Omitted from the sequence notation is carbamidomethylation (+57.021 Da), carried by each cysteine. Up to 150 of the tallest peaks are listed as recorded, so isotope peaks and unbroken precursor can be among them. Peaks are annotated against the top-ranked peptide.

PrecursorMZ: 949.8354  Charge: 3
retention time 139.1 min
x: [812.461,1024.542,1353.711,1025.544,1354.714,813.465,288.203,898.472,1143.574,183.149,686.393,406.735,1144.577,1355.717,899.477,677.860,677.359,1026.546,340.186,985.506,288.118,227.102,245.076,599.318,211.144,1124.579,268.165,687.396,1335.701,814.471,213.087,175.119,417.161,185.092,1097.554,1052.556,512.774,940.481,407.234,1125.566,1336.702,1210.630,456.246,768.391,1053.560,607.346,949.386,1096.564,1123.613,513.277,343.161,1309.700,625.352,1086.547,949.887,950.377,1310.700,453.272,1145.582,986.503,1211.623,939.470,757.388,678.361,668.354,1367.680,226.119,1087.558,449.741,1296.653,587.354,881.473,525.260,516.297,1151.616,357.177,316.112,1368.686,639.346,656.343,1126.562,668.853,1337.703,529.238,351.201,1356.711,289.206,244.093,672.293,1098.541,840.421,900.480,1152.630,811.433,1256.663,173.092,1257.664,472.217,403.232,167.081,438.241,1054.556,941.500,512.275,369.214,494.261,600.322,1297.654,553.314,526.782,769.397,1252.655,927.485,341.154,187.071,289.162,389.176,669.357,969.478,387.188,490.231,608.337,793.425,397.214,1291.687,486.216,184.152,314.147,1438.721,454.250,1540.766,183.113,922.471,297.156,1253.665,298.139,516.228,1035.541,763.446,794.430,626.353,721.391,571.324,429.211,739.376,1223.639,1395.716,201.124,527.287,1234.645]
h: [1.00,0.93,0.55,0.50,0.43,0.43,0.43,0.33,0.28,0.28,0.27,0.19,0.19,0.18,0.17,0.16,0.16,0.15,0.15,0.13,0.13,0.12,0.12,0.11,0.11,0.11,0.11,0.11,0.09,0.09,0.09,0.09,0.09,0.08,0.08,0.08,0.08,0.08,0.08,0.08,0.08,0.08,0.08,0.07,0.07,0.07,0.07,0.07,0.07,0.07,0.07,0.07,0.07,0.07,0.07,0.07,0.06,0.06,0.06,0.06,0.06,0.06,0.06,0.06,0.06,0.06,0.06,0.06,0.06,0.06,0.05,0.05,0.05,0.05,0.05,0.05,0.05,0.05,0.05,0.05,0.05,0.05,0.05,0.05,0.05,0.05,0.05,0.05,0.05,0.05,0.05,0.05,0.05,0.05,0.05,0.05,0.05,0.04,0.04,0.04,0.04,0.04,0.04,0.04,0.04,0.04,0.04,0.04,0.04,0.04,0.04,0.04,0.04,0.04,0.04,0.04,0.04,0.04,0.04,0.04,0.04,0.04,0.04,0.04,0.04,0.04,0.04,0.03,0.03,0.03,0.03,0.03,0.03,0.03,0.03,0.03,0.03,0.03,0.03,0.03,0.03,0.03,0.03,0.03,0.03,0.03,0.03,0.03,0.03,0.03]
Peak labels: 173.092 = b2, 175.119 = y1, 244.093 = GAD internal, 268.165 = PIG internal, 289.162 = y2, 298.139 = APE internal, 340.186 = PEI internal, 357.177 = LGAD internal, 369.214 = PIGT internal, 429.211 = LWE internal, 449.741 = y8++, 453.272 = PEIL internal, 456.246 = PIGTS internal, 494.261 = b5-H2O, 512.275 = b5, 607.346 = b6-H2O, 625.352 = b6, 626.353 = b6 isotope, 639.346 = PEILW internal, 668.354 = y13-H2O++, 668.853 = y13-H2O++ isotope, 669.357 = y13-H2O++ 2nd isotope, 677.359 = y13++, 677.860 = y13++ isotope, 678.361 = y13++ 2nd isotope, 686.393 = y6, 687.396 = y6 isotope, 768.391 = PEILWE internal, 769.397 = PEILWE internal isotope, 793.425 = b7-H2O, 794.430 = b7-H2O isotope, 811.433 = b7, 898.472 = y8, 899.477 = y8 isotope, 900.480 = y8 2nd isotope, 922.471 = b8-H2O, 940.481 = b8, 985.506 = y9, 986.503 = y9 isotope, 1035.541 = b9-H2O, 1086.547 = y10, 1087.558 = y10 isotope, 1125.566 = y11-H2O, 1126.562 = y11-H2O isotope, 1143.574 = y11, 1144.577 = y11 isotope, 1145.582 = y11 2nd isotope, 1256.663 = y12, 1257.664 = y12 isotope, 1296.653 = b12, 1297.654 = b12 isotope, 1335.701 = y13-H2O, 1336.702 = y13-H2O isotope, 1337.703 = y13-H2O 2nd isotope, 1353.711 = y13, 1354.714 = y13 isotope, 1355.717 = y13 2nd isotope, 1356.711 = y13 3rd isotope, 1395.716 = b13
Peptide: TAPEILWELGADVVPIGTSPDGLNINR
Confidence: high, 99%
Mods: none
Formula: C127H203N33O41
Precursor mass error: +1.0 ppm
Intensity explained: 40%
Bond coverage: 16 of 26
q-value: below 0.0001
Neutral mass: 2846.484 Da
Residues the ladder does not order: T1-A2, P3-I5, L9-D12, P20-D21, G22-I25
Looks chimeric with: SAPSFGPIGPWLVTADEVPDPQALDLR, 3+, precursor 950.15. Ions: 288.203 = y2, 343.161 = b4, 403.232 = y3, 490.231 = b5, 587.354 = y5, 757.388 = b8, 812.461 = y7, 927.485 = y8, 1024.542 = y9, 1123.613 = y10, 1210.630 = b12, 1252.655 = y11, 1309.700 = b13, 1367.680 = y12, 1438.721 = y13

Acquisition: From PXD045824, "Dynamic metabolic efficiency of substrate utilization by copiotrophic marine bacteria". The study covers Alteromonas macleodii and Ruegeria pomeroyi DSS-3. Sample conditions: strain: DSS-3; material: cells; medium: acetate. Digestion protease: trypsin. Run on Orbitrap Fusion.